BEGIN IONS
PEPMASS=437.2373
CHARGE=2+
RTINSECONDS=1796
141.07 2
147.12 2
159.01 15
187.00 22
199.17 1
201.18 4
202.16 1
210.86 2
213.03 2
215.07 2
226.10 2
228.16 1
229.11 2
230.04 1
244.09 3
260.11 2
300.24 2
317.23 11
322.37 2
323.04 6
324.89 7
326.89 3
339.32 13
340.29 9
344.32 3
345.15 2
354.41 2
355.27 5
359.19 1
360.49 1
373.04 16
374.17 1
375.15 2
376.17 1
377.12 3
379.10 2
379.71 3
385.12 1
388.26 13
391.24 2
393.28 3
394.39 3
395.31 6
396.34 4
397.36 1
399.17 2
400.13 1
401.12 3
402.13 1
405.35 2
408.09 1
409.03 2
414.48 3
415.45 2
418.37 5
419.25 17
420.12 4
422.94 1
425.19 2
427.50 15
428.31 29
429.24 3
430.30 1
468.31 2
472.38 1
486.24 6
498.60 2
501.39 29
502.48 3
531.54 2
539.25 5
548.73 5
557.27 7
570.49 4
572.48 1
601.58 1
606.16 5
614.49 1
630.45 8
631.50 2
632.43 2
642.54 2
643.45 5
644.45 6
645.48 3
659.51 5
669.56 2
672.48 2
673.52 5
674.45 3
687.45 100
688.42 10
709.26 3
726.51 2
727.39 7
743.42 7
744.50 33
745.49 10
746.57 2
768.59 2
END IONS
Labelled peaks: 147.12 [y(1)], 159.01 [a(2)], 187.00 [b(2)], 244.09 [b(3)], 317.23 [y(3)], 373.04 [b(4)], 374.17 [b(4) 13C], 388.26 [y(4)], 428.31 [precursor-H2O^2], 486.24 [b(5)], 501.39 [y(5)], 502.48 [y(5) 13C], 539.25 [b(6)-H2O], 557.27 [b(6)], 630.45 [y(6)], 631.50 [y(6) 13C], 687.45 [y(7)], 688.42 [y(7) 13C], 727.39 [b(8)]
Rank 1: DAGEIAGLK
Estimated confidence: firm
PTMs: none; Molecular formula: C37H64N10O14; Theoretical neutral mass: 872.4603 Da; Share of listed intensity explained: 49%; Measured neutral mass: 872.460 Da

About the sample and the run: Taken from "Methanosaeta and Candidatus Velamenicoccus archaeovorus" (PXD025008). The sample: run type: fraction series; organism: Methanosaeta and Candidatus Velamenicoccus archaeovorus (enrichment culture); material: cells; medium: methanogenic medium with limonene as carbon source; fraction: gel slice 01. The sample was digested using trypsin. Mass spectrometer: LTQ Orbitrap Velos. Fragmentation method: CID. MS2 resolution: low (0.5 m/z tolerance).